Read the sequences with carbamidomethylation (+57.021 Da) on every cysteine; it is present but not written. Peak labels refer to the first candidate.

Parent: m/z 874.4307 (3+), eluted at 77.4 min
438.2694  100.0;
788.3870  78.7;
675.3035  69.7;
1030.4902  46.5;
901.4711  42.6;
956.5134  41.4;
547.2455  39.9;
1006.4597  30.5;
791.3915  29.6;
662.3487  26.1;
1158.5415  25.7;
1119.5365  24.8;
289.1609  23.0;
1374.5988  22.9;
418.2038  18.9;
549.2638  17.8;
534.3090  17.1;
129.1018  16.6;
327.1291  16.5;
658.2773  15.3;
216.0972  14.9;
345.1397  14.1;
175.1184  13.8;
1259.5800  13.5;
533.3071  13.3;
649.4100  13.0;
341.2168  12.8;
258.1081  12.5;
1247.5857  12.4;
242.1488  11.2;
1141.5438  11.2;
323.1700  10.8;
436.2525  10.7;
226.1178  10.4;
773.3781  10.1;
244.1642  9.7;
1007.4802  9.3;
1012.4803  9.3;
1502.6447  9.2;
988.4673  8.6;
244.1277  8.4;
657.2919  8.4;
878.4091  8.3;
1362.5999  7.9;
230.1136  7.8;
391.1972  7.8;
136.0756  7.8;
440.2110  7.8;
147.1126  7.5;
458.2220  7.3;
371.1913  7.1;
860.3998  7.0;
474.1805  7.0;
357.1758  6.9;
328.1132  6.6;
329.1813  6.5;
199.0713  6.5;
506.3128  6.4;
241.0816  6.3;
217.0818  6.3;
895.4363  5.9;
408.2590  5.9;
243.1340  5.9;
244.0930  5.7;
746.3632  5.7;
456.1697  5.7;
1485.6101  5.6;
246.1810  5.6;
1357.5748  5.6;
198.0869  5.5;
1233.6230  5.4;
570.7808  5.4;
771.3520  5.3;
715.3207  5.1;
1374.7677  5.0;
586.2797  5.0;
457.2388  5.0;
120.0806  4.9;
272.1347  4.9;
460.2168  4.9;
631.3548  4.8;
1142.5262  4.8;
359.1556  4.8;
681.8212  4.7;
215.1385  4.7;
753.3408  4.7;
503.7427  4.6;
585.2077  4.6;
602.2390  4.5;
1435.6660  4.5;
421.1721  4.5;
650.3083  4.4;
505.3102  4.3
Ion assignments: 175.1184 -> y1 +R; 289.1609 -> y2 +N; 418.2038 -> y3 +E; 547.2455 -> y4 +E; 675.3035 -> y5 +Q; 788.3870 -> y6 +L; 901.4711 -> y7 +L; 244.1277 -> b2 +KD; 391.1972 -> b3 +F; 549.2638 -> b5 +SA; 662.3487 -> b6 +L; 791.3915 -> b7 +E; 503.7427 -> b9 2+ +SQ; 272.1347 -> y2-NH3; 657.2919 -> y5-H2O; 658.2773 -> y5-NH3; 1141.5438 -> y9-NH3; 570.7808 -> y9-H2O 2+; 226.1178 -> b2-H2O; 460.2168 -> b4-H2O; 773.3781 -> b7-H2O; 988.4673 -> b9-H2O; 1158.5415 -> b20-NH3 2+; 198.0869 -> internal SQ-H2O; 199.0713 -> internal ES-H2O; 215.1385 -> internal LE-CO; 216.0972 -> internal SQ; 217.0818 -> internal ES; 230.1136 -> internal TQ; 242.1488 -> internal QL; 243.1340 -> internal LE; 244.0930 -> internal QD; 258.1081 -> internal QE; 327.1291 -> internal ESQ-H2O; 329.1813 -> internal SQL; 345.1397 -> internal ESQ; 357.1758 -> internal LQD; 359.1556 -> internal TQE; 371.1913 -> internal QEL; 421.1721 -> internal DFSA; 457.2388 -> internal SQLQ; 458.2220 -> internal LESQ; 474.1805 -> internal DTQE; 120.0806 -> F immonium
Peptide matches:
- KDFSALESQLQDTQELLQEENR (confidence 99%)
PTMs: none
From protein: Myosin-9 (MYH9, P35579)
Location: 1301-1322
Protein's organism: Homo sapiens
Measured neutral mass: 2620.270 Da

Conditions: The sample is from Homo sapiens. Sample details: clinical group: histologically normal; time: adult; material: CD8+ T cells; extract: basic reversed-phase peptide fractionation; method: basic reversed-phase fractionation, LTQ Orbitrap Elite; fraction: 08. Fragmentation was carried out by HCD.